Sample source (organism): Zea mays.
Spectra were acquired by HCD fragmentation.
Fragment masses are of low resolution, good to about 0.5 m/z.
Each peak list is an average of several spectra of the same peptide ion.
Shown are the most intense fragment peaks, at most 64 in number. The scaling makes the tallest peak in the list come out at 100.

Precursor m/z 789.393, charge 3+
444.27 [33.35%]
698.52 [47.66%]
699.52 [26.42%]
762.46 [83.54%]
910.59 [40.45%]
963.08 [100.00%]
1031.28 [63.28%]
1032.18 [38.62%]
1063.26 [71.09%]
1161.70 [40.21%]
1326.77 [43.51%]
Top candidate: AGLSDPNRPIASFMFM[+15.9949]GPTGVGK (55%); or AGLSDPNRPIASFM[+15.9949]FMGPTGVGK (5%)
Fragment annotation (best match):
- 444.27: b5
- 762.46: y8
- 1063.26: y20(2+)
- 1161.70: b12-H2O
- 1326.77: b13